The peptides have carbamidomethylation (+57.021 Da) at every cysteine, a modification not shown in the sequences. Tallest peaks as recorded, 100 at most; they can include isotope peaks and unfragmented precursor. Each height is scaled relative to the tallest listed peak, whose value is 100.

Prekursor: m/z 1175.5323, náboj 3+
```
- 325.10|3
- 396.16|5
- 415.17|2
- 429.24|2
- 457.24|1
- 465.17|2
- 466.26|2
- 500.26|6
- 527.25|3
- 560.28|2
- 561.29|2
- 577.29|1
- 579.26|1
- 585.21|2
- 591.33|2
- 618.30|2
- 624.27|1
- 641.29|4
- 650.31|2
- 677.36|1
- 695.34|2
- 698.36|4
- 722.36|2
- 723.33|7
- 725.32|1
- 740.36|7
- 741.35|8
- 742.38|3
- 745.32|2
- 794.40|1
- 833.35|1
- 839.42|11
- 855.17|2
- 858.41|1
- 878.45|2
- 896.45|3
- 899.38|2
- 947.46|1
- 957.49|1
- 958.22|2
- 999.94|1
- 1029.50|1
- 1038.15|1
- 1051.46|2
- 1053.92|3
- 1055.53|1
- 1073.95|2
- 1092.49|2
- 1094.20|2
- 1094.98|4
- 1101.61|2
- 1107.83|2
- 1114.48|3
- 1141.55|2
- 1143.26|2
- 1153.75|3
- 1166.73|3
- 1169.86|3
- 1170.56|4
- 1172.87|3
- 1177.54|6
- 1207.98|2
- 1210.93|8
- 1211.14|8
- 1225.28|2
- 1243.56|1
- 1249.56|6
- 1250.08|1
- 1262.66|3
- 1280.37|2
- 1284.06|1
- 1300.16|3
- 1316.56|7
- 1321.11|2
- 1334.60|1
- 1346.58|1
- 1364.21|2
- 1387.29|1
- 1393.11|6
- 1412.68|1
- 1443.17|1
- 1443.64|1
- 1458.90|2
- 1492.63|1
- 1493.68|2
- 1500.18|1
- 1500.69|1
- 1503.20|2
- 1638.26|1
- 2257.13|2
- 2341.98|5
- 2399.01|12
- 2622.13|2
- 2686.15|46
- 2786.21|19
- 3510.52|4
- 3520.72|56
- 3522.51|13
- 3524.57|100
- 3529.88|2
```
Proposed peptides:
  YSYLNVVGMVGSIDNDFCGTDM[+15.9949]TIGTDSALHR - 90%
Modifications: oxidation on M22
Mass error: +1.6 ppm
Bond coverage: 10 of 31
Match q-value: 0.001
Protein: ATP-dependent 6-phosphofructokinase, platelet type (Pfkp, Q9WUA3)
Protein positions: 161-192
Organism: Mus musculus
Order not fixed by the main ion series: Y1-L4, S12-D16, F17-T26, D27-R32
Labelled peaks:
3524.57: precursor
2686.15: y25
2399.01: y22
839.42: b7
723.33: b6-NH3
740.36: b6
1393.11: y26 2+
1249.56: y23 2+
2341.98: y21
396.16: b3-H2O
641.29: b5
698.36: y6
527.25: b4
896.45: b8
1169.86: precursor-NH3 3+
899.38: y16 2+
722.36: b6-H2O
878.45: b8-H2O
624.27: b5-NH3
1334.60: y25-H2O 2+

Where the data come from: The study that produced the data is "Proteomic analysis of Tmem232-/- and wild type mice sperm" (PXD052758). The sample is from Mus musculus. Sperm lysed in 8 M urea with protease inhibitors, sonicated, BCA-quantified, trypsin-digested, TMT-labelled; UPLC coupled to timsTOF Pro; MaxQuant search against UniProt mouse. Conditions of this sample: material: sperm from caudal epididymis; time: 8 weeks old; multiplexed genotypes: Tmem232 knockout and wild type. The proteins underwent trypsin digestion. Recorded on timsTOF Pro. Charge deconvolution was applied to those fragments whose charge was readable.